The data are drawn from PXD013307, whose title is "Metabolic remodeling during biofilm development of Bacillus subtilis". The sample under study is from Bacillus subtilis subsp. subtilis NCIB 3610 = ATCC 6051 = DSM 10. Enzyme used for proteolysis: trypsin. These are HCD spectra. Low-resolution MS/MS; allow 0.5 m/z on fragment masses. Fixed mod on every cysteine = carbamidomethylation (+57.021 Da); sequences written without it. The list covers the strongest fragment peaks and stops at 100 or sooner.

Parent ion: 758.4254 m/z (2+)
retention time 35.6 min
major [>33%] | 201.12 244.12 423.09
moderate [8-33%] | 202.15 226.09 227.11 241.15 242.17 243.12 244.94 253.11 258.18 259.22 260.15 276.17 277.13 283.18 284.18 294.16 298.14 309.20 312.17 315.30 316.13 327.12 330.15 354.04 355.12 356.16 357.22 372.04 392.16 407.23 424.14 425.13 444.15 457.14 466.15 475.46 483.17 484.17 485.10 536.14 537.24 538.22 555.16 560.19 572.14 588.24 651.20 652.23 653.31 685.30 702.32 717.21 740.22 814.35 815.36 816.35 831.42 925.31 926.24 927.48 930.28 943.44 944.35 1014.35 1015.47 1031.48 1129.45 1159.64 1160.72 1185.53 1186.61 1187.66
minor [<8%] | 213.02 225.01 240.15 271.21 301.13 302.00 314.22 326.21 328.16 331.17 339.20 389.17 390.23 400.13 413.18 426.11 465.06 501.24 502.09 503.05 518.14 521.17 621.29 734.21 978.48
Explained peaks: y2 = 244.12 | y5 = 621.29 | y6 = 734.21 | y7 = 831.42 | y9 = 1031.48 | y10 = 1160.72 | b2 = 242.17 | b4 = 485.10 | b6 = 685.30 | b10 = 1159.64 | y2-H2O = 226.09 | b2-NH3 = 225.01 | b9-H2O = 978.48 | a4 = 457.14
Matches:
1) IKNEAEPLTYIPK (prob. 99%)
Formula: C70H114N16O21; Calculated monoisotopic mass: 1514.8344 Da; Precursor error: +1.2 ppm; Matched intensity: 19%; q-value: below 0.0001; Protein's organism: Bacillus subtilis; Observed mass: 1514.836 Da; Residues the ladder does not order: I1-K2, A5-E6, T9-Y10, P12-K13